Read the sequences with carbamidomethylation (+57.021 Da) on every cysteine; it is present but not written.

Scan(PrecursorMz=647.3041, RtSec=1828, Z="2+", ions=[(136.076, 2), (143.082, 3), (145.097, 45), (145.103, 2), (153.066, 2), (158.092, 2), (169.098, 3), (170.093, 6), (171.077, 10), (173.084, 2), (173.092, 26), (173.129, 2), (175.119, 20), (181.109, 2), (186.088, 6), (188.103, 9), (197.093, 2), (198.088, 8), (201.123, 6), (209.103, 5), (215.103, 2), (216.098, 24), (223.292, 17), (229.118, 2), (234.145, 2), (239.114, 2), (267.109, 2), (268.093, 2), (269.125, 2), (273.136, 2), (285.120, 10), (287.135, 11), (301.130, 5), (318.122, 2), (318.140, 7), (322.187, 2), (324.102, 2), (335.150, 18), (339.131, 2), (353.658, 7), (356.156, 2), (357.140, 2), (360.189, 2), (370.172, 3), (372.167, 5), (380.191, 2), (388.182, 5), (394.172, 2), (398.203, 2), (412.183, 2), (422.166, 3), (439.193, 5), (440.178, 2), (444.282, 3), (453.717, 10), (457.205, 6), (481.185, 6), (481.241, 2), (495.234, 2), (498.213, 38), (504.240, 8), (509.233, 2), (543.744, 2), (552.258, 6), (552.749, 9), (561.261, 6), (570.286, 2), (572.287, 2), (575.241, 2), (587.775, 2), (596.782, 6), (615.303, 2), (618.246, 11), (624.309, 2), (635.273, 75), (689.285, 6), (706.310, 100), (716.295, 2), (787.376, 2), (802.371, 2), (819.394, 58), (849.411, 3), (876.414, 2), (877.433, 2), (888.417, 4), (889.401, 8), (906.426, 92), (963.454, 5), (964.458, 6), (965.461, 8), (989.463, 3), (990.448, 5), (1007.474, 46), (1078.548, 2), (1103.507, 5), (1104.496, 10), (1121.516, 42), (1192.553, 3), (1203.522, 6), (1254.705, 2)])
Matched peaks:
175.119: y1 +R
335.150: y2 +C
498.213: y3 +Y
635.273: y4 +H
706.310: y5 +A
353.658: y5++
819.394: y6 +L
906.426: y7 +S
453.717: y7++
1007.474: y8 +T
504.240: y8++
1121.516: y9 +N
561.261: y9++
1192.553: y10 +A
596.782: y10++
173.092: b2 +TA
287.135: b3 +N
388.182: b4 +T
158.092: y1-NH3
318.122: y2-NH3
481.185: y3-NH3
618.246: y4-NH3
689.285: y5-NH3
802.371: y6-NH3
888.417: y7-H2O
889.401: y7-NH3
989.463: y8-H2O
990.448: y8-NH3
495.234: y8-H2O++
1103.507: y9-H2O
1104.496: y9-NH3
552.258: y9-H2O++
552.749: y9-NH3++
587.775: y10-H2O++
269.125: b3-H2O
370.172: b4-H2O
457.205: b5-H2O
570.286: b6-H2O
145.097: a2
360.189: a4
173.129: internal SL-CO
181.109: internal AH-CO
186.088: internal AN
188.103: internal NT-CO
198.088: internal NT-H2O
201.123: internal SL
209.103: internal AH
216.098: internal NT
273.136: internal HY-CO
301.130: internal HY
322.187: internal LAH
324.102: internal YC
372.167: internal AHY
136.076: imm Y
Peptide call: TANTSLAHYCR, firm, 99%
Mods: only the fixed ones | Chemical formula: C53H84N18O18S | Calculated mass: 1292.5932 Da | Cleavages seen: 10 of 10 | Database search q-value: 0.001 | Measured neutral mass: 1292.594 Da | Specificity: one end was not made by the enzyme | Order not fixed by the main ion series: none

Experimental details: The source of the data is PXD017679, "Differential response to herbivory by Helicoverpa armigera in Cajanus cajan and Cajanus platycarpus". The sample was obtained from Cajanus cajan. Conditions of this sample: material: leaf. Cleavage enzyme: trypsin. Data acquired on Q Exactive HF.